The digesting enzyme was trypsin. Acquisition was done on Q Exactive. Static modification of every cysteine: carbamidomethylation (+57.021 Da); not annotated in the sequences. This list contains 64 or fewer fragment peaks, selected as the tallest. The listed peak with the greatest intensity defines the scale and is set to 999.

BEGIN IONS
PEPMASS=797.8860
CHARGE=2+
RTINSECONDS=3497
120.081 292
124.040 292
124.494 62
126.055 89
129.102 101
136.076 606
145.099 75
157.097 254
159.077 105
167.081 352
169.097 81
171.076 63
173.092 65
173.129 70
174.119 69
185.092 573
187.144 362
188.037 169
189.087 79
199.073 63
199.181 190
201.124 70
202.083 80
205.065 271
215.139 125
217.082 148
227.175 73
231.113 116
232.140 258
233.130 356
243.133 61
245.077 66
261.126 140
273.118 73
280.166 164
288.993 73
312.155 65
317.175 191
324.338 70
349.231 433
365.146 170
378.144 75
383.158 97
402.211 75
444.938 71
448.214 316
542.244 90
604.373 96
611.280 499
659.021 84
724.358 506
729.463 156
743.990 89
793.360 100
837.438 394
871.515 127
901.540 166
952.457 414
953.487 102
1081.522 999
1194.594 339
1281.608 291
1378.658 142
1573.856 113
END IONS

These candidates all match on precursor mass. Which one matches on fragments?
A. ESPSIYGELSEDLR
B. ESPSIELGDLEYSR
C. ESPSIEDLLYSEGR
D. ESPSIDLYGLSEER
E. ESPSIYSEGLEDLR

The answer is ESPSIEDLLYSEGR, option C. Tally of matched b and y ions: 5 for A, 6 for B, 11 for C, 5 for D and 5 for E.

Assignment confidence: 0.99
Fragment ions: 136.076 [imm. Y], 157.097 [SP-CO internal], 167.081 [SP-H2O internal], 173.129 [SI-CO internal], 185.092 [SP internal], 189.087 [a2], 199.073 [b2-H2O], 199.181 [LL-CO internal], 201.124 [SI internal], 215.139 [IE-CO internal], 217.082 [b2], 227.175 [LL internal], 232.140 [y2], 243.133 [IE internal], 245.077 [ED internal], 383.158 [b4-H2O], 448.214 [y4], 542.244 [PSIED internal], 611.280 [y5], 724.358 [y6], 837.438 [y7], 952.457 [y8], 1081.522 [y9], 1194.594 [y10], 1281.608 [y11], 1378.658 [y12]